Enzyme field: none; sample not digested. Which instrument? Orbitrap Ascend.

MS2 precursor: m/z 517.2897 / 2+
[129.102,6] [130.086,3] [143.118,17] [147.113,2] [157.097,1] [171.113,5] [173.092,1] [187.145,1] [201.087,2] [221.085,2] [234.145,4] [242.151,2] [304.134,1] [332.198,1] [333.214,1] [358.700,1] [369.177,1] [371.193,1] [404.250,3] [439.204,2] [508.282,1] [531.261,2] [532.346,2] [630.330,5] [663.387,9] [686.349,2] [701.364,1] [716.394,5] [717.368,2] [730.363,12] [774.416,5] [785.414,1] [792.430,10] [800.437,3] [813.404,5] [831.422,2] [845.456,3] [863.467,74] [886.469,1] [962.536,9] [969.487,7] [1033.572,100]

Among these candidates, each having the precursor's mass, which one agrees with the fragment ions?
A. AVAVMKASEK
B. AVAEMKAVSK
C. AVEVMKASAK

Option B.

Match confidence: almost certain
Assignments: 1033.572 prec; 863.467 y8; 143.118 a2; 792.430 y7; 663.387 y6; 962.536 y9; 129.102 y1-18; 774.416 y7-18; 171.113 b2; 630.330 b6; 234.145 y2; 845.456 y8-18; 404.250 y4; 130.086 y1-17; 800.437 b8; 147.113 y1; 242.151 b3; 532.346 y5; 201.087 internal-AE; 508.282 prec-18(2+); 173.092 internal-AE-28; 371.193 b4; 332.198 y6(2+); 701.364 b7; 333.214 y3